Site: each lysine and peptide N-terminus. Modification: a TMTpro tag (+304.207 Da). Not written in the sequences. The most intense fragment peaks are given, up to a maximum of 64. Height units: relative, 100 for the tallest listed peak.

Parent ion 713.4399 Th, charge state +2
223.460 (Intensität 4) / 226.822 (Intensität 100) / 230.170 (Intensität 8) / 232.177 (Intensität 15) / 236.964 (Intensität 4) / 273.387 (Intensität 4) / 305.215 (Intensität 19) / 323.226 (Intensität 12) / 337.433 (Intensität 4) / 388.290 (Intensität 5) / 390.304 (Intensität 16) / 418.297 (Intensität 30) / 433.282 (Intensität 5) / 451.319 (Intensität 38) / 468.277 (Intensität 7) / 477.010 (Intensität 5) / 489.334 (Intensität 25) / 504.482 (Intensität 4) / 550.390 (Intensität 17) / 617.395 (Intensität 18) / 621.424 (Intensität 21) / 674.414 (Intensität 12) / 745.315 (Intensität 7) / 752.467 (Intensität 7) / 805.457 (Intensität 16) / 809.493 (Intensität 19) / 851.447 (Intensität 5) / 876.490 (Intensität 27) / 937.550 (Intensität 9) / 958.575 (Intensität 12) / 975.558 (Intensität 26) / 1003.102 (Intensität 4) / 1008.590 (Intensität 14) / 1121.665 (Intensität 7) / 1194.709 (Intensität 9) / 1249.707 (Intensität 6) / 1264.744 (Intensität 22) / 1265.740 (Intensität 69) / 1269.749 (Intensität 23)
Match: LAQGMAVK
Certainty: 99%
Lower-ranked matches: none close
PTMs: only the fixed ones | Molecular formula: C51[13C]14H114N12[15N]4O16S | Theoretical neutral mass: 1424.8671 Da | Precursor error: -1.3 ppm | Backbone bonds with an ion: 7 of 7
Interpreted peaks:
223.460 (Intensität 4) none / 226.822 (Intensität 100) none / 230.170 (Intensität 8) none / 232.177 (Intensität 15) none / 236.964 (Intensität 4) none / 273.387 (Intensität 4) none / 305.215 (Intensität 19) tag ion / 323.226 (Intensität 12) none / 337.433 (Intensität 4) none / 388.290 (Intensität 5) none / 390.304 (Intensität 16) a1 / 418.297 (Intensität 30) b1 / 433.282 (Intensität 5) none / 451.319 (Intensität 38) y1 / 468.277 (Intensität 7) none / 477.010 (Intensität 5) none / 489.334 (Intensität 25) b2 / 504.482 (Intensität 4) none / 550.390 (Intensität 17) y2 / 617.395 (Intensität 18) b3 / 621.424 (Intensität 21) y3 / 674.414 (Intensität 12) b4 / 745.315 (Intensität 7) none / 752.467 (Intensität 7) y4 / 805.457 (Intensität 16) b5 / 809.493 (Intensität 19) y5 / 851.447 (Intensität 5) none / 876.490 (Intensität 27) b6 / 937.550 (Intensität 9) y6 / 958.575 (Intensität 12) none / 975.558 (Intensität 26) b7 / 1003.102 (Intensität 4) none / 1008.590 (Intensität 14) y7 / 1121.665 (Intensität 7) none / 1194.709 (Intensität 9) none / 1249.707 (Intensität 6) none / 1264.744 (Intensität 22) none / 1265.740 (Intensität 69) none / 1269.749 (Intensität 23) none

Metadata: Digestion enzyme: trypsin. Spectra were acquired on Orbitrap Fusion Lumos.